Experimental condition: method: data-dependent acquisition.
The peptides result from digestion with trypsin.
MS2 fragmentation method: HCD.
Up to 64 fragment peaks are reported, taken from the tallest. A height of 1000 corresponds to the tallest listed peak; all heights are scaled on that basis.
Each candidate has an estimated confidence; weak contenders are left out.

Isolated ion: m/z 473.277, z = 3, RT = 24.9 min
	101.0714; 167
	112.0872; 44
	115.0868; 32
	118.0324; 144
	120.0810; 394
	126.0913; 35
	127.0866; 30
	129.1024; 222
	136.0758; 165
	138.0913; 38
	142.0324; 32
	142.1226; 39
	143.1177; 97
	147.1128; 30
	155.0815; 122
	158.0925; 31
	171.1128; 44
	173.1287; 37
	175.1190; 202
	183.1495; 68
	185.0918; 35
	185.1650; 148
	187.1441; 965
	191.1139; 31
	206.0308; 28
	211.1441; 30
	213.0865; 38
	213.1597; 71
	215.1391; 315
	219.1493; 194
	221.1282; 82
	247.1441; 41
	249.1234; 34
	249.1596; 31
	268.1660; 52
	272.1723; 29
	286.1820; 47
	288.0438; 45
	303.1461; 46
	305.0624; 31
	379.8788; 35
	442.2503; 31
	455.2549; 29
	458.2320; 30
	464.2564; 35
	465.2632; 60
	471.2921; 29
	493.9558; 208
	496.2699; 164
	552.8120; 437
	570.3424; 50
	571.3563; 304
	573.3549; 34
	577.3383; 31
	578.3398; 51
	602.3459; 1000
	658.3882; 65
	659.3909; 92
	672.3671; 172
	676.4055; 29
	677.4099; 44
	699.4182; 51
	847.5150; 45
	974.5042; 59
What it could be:
1) TLVLYRPTK[Acetyl]ER - 85%
Modified residues: acetylation on K9
Formula: C64H108N18O18
Monoisotopic mass: 1416.8089 Da
Observed mass: 1416.809 Da
Residues the ladder does not order: T1-L2, Y5-R6, P7-E10
Fragment assignments: y9^2 at 602.3459, a2 at 187.1441, y8^2 at 552.8120, b2 at 215.1391, y1 at 175.1190, y5 at 672.3671, Y immonium at 136.0758, y7^2 at 496.2699, internal-LV-28 at 185.1650, K(ac) immonium at 143.1177, internal-LV at 213.1597, y7-17 at 974.5042, R-17 immonium at 112.0872, K(ac)-17 immonium at 126.0913, y1-17 at 158.0925